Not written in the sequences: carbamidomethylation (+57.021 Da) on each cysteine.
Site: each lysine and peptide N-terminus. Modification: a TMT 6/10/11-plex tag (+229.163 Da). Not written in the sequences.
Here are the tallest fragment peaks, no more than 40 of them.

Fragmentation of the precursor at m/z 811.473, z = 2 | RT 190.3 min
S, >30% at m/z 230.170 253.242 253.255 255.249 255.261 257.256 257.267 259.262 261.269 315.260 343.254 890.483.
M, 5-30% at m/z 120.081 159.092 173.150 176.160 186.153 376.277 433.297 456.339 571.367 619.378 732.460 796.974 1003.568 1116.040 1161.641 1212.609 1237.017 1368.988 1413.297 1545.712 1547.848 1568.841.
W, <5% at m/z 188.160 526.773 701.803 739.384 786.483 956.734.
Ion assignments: 376.277 -> y(1) +K, 433.297 -> y(2) +G, 619.378 -> y(3) +W, 732.460 -> y(4) +L, 343.254 -> b(1) +I, 456.339 -> b(2) +L, 571.367 -> b(3) +D, 890.483 -> b(6) +FGD, 1003.568 -> b(7) +L, 315.260 -> a(1), 120.081 -> immonium F, 159.092 -> immonium W, 230.170 -> whole tag
Candidate: ILDFGDLWGK - 99%
Modifications: only the fixed ones | Formula: C72[13C]8H122N14[15N]2O19 | Calculated mass: 1620.9281 Da | Neutral mass: 1620.931 Da

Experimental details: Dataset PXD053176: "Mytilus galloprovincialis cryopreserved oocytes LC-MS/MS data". This sample is of Mytilus galloprovincialis origin. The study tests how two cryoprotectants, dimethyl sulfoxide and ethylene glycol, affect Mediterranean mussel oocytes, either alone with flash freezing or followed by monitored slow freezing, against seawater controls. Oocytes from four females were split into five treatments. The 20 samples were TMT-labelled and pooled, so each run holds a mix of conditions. Recorded for this sample: material: oocytes; multiplexed conditions: seawater control, DMSO 1.5 M, ethylene glycol 1.5 M, each cryoprotectant with flash freezing or monitored slow freezing; fraction: 7. The proteins were cleaved with trypsin. The experiment used LTQ Orbitrap Elite as its mass spectrometer.